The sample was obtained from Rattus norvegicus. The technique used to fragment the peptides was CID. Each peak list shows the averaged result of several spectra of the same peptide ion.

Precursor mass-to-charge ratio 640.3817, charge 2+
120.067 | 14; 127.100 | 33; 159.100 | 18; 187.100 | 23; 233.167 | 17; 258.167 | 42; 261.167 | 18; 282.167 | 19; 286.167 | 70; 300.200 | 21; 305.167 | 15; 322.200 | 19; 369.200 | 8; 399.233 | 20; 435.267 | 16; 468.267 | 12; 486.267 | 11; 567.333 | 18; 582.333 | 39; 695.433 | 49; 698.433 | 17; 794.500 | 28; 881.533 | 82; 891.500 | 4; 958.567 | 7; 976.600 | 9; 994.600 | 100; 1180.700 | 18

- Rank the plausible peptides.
  1) VWLSVLFIFR: 95%

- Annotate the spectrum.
  - 322.200: y2
- 435.267: y3
- 582.333: y4
- 695.433: y5
- 794.500: y6
- 881.533: y7
- 994.600: y8
- 1180.700: y9
- 399.233: b3
- 486.267: b4
- 698.433: b6
- 958.567: b8
- 305.167: y2-NH3
- 976.600: y8-H2O
- 468.267: b4-H2O
- 567.333: b5-H2O
- 258.167: a2

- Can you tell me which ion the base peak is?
  The ion y8 accounts for m/z 994.600: the last 8 residues (LSVLFIFR), charge 1+.